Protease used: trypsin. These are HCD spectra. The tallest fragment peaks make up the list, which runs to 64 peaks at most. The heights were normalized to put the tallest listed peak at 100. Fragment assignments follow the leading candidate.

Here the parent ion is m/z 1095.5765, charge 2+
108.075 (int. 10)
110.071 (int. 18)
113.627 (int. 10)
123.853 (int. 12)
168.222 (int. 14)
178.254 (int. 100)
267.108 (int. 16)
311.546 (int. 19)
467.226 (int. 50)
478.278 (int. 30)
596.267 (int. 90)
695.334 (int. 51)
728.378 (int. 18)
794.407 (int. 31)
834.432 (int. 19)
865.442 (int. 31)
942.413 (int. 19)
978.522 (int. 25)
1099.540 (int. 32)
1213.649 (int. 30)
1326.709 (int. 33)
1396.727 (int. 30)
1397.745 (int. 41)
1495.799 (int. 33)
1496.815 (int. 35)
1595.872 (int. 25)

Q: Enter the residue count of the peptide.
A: Residues: 19.

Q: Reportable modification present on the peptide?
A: Yes: acetylation on the N-terminus.

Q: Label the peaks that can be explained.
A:
478.278  y_4
728.378  y_6 +YS
1099.540  y_9 +EEL
1396.727  y_12 +ALI
1495.799  y_13 +V
467.226  b_4
596.267  b_5 +E
695.334  b_6 +V
794.407  b_7 +V
865.442  b_8 +A
978.522  b_9 +L
267.108  int(HE)
110.071  imm H

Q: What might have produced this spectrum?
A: (+42.01)-SSIHEVVALIEELYSPHPK (0.99)

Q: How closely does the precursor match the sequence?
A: A theoretical m/z of 1095.5757 puts the error at +0.7 ppm.

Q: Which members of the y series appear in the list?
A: y4, y6, y9, y12 and y13.

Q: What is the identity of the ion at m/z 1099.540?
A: Peak at m/z 1099.540, assigned y_9: the last 9 residues (EELYSPHPK), charge 1+.

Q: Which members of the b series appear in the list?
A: b4, b5, b6, b7, b8 and b9.